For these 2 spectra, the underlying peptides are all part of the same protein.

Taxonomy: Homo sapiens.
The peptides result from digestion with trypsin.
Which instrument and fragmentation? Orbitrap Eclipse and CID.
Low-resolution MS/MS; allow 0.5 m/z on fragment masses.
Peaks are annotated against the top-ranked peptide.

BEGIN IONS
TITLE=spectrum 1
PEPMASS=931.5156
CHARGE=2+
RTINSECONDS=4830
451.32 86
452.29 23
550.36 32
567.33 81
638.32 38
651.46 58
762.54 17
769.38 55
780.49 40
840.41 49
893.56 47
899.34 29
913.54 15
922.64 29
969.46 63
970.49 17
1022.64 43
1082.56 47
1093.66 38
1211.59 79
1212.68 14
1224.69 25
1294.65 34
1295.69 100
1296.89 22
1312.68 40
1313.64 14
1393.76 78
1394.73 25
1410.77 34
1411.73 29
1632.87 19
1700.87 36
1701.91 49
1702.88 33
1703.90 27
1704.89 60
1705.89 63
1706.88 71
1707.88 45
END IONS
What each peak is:
451.32 y(1)
452.29 b(1)
550.36 y(2)
567.33 b(2)
638.32 b(3)
651.46 y(3)
762.54 y(4)-H2O
769.38 b(4)
780.49 y(4)
840.41 b(5)
893.56 y(5)
922.64 prec-H2O²⁺
969.46 b(6)
970.49 b(6)+i
1022.64 y(6)
1082.56 b(7)
1093.66 y(7)
1211.59 b(8)
1212.68 b(8)+i
1224.69 y(8)
1294.65 b(9)-H2O
1295.69 y(9)
1296.89 y(9)+i
1312.68 b(9)
1313.64 b(9)+i
1393.76 b(10)-H2O or y(10)-NH3
1410.77 y(10)
1411.73 b(10)
Best candidate: [TMTpro]-FDAMAELETVK[TMTpro]
Posterior probability: 99%
Also possible: none

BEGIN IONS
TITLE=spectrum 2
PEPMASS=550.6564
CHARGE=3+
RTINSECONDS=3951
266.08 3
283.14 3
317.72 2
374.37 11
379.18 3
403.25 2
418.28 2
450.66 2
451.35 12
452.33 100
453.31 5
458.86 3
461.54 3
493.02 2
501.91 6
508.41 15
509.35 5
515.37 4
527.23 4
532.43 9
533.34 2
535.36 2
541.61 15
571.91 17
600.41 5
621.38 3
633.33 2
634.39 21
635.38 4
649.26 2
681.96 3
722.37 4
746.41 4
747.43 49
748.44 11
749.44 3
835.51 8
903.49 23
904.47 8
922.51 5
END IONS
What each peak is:
374.37 b(4)²⁺
451.35 y(3) or b(6)²⁺
452.33 y(8)²⁺
508.41 y(4)
509.35 y(4)+i
515.37 b(7)²⁺
535.36 b(2)
571.91 b(8)²⁺
600.41 b(9)²⁺
621.38 y(5)
634.39 b(3)
635.38 b(3)+i
681.96 b(10)²⁺
747.43 b(4)
748.44 b(4)+i
903.49 y(8)
904.47 y(8)+i
Best candidate: [TMTpro]-TEVLPGQLGYLR
Posterior probability: 99%
Also possible: none

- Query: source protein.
  Retinol-binding protein 3 (RBP3, P10745).

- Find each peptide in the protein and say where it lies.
  TEVLPGQLGYLR (736-747), FDAMAELETVK (748-758).

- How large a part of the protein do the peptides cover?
  Out of 1247 residues, 23; that is 2%.